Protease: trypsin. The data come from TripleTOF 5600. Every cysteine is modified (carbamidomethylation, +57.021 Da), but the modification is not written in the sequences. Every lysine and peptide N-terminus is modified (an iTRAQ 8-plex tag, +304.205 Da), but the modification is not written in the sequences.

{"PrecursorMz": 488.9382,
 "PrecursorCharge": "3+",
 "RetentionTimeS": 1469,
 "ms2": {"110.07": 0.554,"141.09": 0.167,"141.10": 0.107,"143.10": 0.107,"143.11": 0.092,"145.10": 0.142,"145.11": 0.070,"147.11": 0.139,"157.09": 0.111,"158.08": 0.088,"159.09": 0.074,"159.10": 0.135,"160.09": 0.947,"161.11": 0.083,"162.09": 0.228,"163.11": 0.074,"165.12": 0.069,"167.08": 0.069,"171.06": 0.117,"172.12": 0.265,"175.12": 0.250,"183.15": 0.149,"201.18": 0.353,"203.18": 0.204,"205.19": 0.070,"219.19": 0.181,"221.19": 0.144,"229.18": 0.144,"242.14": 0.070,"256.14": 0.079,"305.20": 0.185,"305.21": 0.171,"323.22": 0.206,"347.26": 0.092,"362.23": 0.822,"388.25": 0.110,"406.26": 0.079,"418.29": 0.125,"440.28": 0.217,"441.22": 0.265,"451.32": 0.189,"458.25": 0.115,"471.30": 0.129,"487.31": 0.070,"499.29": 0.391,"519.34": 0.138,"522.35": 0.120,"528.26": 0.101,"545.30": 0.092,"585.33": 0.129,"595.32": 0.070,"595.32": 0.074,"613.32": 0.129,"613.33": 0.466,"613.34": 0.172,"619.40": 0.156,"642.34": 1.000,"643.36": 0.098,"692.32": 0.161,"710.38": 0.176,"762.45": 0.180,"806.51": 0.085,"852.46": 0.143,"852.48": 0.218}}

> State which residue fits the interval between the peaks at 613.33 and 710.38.
Here the gap is 97.05, a match for proline (P) with its residue mass of 97.05.

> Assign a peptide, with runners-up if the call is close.
GHNPLPSPWR
How sure: 99%

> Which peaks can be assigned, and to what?
175.12 y1, 458.25 y3, 642.34 y5, 852.46 y7, 362.23 b1, 499.29 b2, 613.33 b3, 710.38 b4, 441.22 y3-NH3, 595.32 b3-H2O, 471.30 a2, 585.33 a3, 110.07 immonium H, 159.09 immonium W, 305.21 cleaved tag

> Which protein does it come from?
Glutamine--tRNA ligase (Qars1, Q8BML9), residues 367 to 376.

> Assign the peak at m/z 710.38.
You are looking at b4 at m/z 710.38, which corresponds to the first 4 residues (GHNP), charge 1+.